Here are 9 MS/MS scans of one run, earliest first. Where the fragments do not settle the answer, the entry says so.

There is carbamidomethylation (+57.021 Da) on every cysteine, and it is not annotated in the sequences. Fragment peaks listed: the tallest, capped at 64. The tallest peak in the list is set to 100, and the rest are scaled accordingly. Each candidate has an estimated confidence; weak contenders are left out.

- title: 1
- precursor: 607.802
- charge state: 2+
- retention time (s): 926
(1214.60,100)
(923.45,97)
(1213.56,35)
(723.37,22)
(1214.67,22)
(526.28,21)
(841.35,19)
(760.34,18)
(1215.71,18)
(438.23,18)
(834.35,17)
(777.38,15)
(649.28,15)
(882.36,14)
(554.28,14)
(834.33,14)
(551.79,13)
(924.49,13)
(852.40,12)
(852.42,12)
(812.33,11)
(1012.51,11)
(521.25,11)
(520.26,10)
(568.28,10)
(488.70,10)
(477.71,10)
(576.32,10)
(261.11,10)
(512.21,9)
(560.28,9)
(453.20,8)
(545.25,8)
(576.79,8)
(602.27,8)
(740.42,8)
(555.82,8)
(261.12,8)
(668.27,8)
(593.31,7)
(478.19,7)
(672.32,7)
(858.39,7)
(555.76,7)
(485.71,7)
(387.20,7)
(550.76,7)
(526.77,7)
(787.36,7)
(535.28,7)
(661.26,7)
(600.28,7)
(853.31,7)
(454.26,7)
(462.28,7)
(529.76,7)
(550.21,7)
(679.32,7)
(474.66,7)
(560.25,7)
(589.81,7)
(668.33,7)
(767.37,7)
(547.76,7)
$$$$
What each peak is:
y3 +YQK 438.23
y6 +AVD 723.37
y7 +E 852.40
y8 +A 923.45
y9²⁺ +K 526.28
b7 777.38
b7-NH3 760.34
parent 1214.60
Peptide: YKAEAVDYQK
Conf.: almost certain
Alternative assignments: none found
PTMs: none
Explained intensity: 35%
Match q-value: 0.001

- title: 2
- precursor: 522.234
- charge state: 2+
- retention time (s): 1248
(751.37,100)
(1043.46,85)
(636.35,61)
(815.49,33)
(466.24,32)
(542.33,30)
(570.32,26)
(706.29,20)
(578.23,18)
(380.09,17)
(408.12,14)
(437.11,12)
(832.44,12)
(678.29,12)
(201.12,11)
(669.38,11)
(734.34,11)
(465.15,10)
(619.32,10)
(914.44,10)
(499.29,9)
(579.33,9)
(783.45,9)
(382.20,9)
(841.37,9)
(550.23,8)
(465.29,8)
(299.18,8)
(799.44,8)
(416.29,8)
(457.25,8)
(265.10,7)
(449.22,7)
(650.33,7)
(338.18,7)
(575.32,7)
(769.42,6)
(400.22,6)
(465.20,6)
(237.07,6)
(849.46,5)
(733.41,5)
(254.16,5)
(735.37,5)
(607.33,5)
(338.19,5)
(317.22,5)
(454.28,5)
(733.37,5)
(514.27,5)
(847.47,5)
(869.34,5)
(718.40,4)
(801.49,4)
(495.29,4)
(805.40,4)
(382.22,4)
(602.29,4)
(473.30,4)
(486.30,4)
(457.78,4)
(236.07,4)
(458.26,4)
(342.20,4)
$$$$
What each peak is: none
Peptide: unassigned

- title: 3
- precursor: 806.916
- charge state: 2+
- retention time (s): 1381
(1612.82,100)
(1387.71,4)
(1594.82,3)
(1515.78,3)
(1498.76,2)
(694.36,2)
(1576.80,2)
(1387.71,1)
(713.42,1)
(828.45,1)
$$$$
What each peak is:
y7 713.42
y8 +D 828.45
y14 1387.71
y14²⁺ 694.36
y15 +Q 1515.78
y15-NH3 1498.76
parent 1612.82
Peptide: PQESGGTKDITGGLPR
Conf.: highly likely
Alternative assignments: none found
PTMs: none
Explained intensity: 95%
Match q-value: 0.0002

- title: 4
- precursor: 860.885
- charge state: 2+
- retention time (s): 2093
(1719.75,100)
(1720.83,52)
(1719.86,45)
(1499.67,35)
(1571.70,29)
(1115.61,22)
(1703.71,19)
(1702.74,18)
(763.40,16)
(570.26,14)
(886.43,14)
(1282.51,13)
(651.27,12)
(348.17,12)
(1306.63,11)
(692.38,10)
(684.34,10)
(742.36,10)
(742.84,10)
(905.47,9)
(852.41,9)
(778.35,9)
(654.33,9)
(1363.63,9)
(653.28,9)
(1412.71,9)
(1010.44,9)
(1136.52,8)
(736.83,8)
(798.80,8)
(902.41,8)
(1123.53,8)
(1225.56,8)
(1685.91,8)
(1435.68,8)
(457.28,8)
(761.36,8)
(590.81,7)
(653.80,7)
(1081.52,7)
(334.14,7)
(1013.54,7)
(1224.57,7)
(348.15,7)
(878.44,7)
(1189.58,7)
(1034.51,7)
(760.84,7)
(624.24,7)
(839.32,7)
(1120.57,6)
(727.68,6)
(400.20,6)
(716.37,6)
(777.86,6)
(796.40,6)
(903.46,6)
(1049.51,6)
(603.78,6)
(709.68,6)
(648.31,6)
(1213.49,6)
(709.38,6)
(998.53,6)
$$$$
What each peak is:
y8 1010.44
y9 +I 1123.53
b3 +FGE 334.14
b10 1224.57
b13 +FEA 1571.70
y12-NH3 1499.67
y13-H2O²⁺ 778.35
b10-H2O²⁺ 603.78
Peptide: FGETYINRENFEAM
Conf.: more likely than not
Alternative assignments: none found

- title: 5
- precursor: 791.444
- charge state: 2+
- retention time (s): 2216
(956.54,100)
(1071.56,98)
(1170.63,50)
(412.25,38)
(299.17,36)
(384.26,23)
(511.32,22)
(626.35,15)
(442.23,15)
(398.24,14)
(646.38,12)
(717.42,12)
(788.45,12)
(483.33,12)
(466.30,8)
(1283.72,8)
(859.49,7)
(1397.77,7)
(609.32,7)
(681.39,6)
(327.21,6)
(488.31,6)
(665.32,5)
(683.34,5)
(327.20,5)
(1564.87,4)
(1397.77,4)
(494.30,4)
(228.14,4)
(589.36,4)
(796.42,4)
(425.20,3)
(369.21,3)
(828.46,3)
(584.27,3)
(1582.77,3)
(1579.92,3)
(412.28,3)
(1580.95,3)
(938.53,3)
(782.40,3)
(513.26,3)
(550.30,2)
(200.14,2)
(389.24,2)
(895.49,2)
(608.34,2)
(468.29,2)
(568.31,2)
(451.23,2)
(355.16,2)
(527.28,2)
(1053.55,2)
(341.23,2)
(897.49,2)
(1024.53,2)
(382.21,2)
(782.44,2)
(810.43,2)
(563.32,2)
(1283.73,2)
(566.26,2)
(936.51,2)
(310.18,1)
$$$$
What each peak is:
y3 +IEK 389.24
y4 +V 488.31
y5 +T 589.36
y6 +G 646.38
y7 +A 717.42
y8 +A 788.45
y9 +A 859.49
y10 +P 956.54
y11 +D 1071.56
y12 +V 1170.63
y13 +L 1283.72
y14 +N 1397.77
b3 +AIN 299.17
b4 +L 412.25
b5 +V 511.32
b6 +D 626.35
b10 936.51
y10-H2O 938.53
y11-H2O 1053.55
y11-H2O²⁺ 527.28
b5-NH3 494.30
b6-H2O 608.34
b6-NH3 609.32
a4 384.26
a5 483.33
parent-H2O²⁺ 782.44
internal-IN-CO 200.14
internal-IN 228.14
internal-NLV 327.20
internal-DPAA 355.16
internal-NLVD 442.23
Peptide: AINLVDPAAAGTVIEK
Conf.: almost certain
Alternative assignments: none found
PTMs: none
Explained intensity: 82%
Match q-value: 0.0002

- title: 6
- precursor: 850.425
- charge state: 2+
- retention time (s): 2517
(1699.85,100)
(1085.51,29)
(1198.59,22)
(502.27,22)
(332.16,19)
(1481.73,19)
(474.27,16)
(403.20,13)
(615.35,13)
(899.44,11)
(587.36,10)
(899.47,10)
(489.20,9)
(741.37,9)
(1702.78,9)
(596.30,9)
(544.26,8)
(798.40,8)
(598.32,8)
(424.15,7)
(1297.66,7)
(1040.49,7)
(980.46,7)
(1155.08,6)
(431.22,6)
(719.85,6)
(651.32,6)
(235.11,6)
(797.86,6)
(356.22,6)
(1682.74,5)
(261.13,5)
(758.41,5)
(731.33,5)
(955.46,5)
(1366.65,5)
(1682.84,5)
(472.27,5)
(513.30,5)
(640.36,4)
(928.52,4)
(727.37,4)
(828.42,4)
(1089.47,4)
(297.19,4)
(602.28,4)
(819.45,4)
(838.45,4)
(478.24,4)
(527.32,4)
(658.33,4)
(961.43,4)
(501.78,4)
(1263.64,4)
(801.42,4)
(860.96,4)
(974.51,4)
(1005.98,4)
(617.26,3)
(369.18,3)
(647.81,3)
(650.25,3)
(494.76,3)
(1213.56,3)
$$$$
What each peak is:
y5 598.32
y6 +E 727.37
y7 +T 828.42
y8 +A 899.44
y10 +GE 1085.51
y11 +I 1198.59
y12 +V 1297.66
b3 +APY 332.16
b4 +A 403.20
b5 +V 502.27
b6 +I 615.35
b8 +GE 801.42
b14 1481.73
b14²⁺ 741.37
b12-H2O 1213.56
a5 474.27
a6 587.36
Peptide: APYAVIGEATEELHLS
Conf.: almost certain
Alternative assignments: none found
PTMs: none
Explained intensity: 38%
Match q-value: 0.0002

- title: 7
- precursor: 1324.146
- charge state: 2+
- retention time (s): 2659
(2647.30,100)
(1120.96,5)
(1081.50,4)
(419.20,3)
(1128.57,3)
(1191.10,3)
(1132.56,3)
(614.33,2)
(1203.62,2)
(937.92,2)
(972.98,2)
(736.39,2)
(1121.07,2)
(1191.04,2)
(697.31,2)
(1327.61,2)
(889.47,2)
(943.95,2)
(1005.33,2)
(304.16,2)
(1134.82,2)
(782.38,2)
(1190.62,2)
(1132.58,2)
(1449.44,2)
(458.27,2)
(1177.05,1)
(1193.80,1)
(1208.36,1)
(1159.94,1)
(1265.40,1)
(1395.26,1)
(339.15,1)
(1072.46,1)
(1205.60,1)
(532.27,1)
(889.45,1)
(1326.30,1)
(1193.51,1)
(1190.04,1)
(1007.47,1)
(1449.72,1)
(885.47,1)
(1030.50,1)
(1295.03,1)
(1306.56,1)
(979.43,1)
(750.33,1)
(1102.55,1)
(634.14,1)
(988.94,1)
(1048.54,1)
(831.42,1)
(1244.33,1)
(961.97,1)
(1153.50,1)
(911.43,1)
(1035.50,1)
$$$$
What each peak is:
y2 +ER 304.16
y4 +ID 532.27
y7 +GEI 831.42
y9 +FG 1035.50
y10 +P 1132.56
b5 614.33
b10 1128.57
b7-H2O 782.38
parent 2647.30
Peptide: VSLWQGETQVASGTAPFGGEIIDER
Conf.: highly likely
Alternative assignments: none found
PTMs: none
Explained intensity: 59%
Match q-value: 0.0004

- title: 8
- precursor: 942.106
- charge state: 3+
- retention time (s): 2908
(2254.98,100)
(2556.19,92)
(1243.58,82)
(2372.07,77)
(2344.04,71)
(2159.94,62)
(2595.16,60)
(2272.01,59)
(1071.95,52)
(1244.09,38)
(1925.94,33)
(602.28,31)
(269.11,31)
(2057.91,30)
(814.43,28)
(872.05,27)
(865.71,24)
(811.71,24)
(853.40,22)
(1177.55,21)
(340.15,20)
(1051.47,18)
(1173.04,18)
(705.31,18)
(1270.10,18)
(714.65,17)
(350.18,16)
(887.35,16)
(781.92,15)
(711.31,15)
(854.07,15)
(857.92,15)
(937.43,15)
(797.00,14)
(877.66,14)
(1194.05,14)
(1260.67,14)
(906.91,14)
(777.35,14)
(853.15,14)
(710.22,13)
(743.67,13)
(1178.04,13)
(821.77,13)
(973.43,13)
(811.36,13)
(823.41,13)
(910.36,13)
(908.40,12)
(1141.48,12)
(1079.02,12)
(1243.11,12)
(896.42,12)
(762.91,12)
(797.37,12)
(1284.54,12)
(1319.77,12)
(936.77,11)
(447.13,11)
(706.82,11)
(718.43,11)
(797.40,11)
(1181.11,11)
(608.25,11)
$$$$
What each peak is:
y2 +SY 269.11
y3 +A 340.15
y10 1141.48
b7 814.43
b17 1925.94
b21 2372.07
b23 +LA 2556.19
y23-NH3 2595.16
b21-H2O²⁺ 1177.55
b21-NH3²⁺ 1178.04
b23-NH3²⁺ 1270.10
internal-DDDT 447.13
internal-PFEDL 602.28
Peptide: LVPFEDLPDEEVGSRELDDDTLASY
Conf.: about even
Alternative assignments: none found

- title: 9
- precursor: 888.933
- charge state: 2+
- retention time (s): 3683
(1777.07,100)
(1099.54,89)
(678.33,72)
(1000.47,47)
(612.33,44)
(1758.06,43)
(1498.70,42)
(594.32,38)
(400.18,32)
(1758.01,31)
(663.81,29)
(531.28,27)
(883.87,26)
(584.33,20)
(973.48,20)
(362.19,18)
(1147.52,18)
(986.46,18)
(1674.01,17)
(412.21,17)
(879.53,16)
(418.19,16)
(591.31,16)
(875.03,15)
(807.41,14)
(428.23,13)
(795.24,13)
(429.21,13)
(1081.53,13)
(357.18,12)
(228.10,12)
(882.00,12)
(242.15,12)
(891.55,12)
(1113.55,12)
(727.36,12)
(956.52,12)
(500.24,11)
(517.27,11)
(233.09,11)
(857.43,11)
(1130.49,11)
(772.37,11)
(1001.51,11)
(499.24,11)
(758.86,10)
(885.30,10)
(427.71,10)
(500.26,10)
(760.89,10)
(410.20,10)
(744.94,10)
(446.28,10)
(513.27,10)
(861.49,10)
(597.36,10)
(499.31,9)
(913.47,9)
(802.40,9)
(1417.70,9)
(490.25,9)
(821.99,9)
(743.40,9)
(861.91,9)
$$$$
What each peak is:
y3 +TLE 362.19
y5 +GA 490.25
y6 +T 591.31
y7 +S 678.33
b3 +AGL 242.15
b6 +ADA 499.24
b7 +I 612.33
b8 +C 772.37
b10 +DL 1000.47
b11 +V 1099.54
y11-H2O 1147.52
b5-H2O 410.20
b7-H2O 594.32
b11-H2O 1081.53
b16-H2O 1498.70
Peptide: AGLADAICDLVSTGATLE
Conf.: almost certain
Alternative assignments: none found
PTMs: only the fixed ones
Explained intensity: 36%
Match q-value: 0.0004

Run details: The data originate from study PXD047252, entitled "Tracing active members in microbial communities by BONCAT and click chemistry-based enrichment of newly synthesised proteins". The study's record names Saccharomyces cerevisiae and Escherichia coli str. K-12 substr. W3110. Conditions of this sample: extract: newly synthesised protein eluate (amino acid-blocked streptavidin beads). For digestion, trypsin was used. The data come from Bruker Daltonics timsTOF series.